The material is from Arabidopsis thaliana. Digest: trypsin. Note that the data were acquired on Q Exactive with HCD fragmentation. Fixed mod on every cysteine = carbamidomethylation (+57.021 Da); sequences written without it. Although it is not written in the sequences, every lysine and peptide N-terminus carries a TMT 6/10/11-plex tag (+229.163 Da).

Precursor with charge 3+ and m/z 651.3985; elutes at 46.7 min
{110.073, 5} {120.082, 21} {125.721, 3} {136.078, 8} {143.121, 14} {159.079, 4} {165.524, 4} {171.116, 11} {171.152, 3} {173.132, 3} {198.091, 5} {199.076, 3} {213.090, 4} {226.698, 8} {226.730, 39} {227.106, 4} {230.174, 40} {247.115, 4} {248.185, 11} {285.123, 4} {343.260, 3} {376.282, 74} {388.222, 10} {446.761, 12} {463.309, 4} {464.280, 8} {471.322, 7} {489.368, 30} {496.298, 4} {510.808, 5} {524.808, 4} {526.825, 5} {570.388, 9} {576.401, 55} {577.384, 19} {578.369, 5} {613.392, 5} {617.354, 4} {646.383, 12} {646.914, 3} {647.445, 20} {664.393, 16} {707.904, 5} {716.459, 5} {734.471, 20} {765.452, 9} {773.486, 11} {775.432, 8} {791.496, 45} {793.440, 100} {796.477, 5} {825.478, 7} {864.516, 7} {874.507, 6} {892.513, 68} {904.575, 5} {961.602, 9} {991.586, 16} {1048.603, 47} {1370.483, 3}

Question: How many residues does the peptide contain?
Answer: 15 residues.

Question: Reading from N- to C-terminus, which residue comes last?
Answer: Lysine (K)

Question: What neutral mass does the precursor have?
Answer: By the relation M = (m/z − 1.00728) × 3, M is 1951.174 Da.

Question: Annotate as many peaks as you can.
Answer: 376.282 y1; 489.368 y2; 576.401 y3; 647.445 y4; 734.471 y5; 791.496 y6; 904.575 y7; 961.602 y8; 464.280 b2; 664.393 b4; 793.440 b5; 892.513 b6; 991.586 b7; 1048.603 b8; 716.459 y5-H2O; 773.486 y6-H2O; 646.383 b4-H2O; 775.432 b5-H2O; 874.507 b6-H2O; 765.452 a5; 864.516 a6; 143.121 internal-GI-CO; 159.079 internal-SA; 171.116 internal-GI; 120.082 imm F; 230.174 whole tag

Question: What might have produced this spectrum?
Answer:
1) SFLSEVVGIGSASIK, very high, 99%

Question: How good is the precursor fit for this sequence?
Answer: We calculate m/z 651.3871, so the error is +17.4 ppm.